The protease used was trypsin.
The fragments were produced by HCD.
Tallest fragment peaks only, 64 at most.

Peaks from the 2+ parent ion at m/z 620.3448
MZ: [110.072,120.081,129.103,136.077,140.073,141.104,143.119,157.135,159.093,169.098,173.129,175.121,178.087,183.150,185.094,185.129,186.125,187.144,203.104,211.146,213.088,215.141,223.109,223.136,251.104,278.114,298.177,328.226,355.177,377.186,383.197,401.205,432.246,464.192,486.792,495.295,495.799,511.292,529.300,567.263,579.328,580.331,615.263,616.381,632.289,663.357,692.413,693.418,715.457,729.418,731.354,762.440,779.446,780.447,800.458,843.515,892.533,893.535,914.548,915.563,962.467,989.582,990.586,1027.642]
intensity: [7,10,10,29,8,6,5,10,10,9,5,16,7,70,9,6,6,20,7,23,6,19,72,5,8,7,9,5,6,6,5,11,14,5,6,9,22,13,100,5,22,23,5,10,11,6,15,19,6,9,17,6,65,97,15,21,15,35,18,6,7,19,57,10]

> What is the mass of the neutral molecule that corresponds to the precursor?
Result 1238.675 Da; calc: (m/z − 1.00728) × 2.

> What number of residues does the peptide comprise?
11 amino acid residues.

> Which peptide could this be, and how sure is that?
SYPLSLGSFIR (confidence 0.99)

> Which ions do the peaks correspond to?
{"175.121": "y_1 +R", "579.328": "y_5", "692.413": "y_6 +L", "779.446": "y_7 +S", "892.533": "y_8 +L", "989.582": "y_9 +P", "495.295": "y_9(2+)", "251.104": "b_2 +SY", "223.109": "a_2", "298.177": "internal-PLS", "120.081": "imm. F", "136.077": "imm. Y"}

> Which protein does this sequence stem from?
Ribonuclease P protein component, mitochondrial (RPM2, Q02773), residues 759 to 769.

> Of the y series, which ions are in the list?
y1, y5, y6, y7, y8 and y9.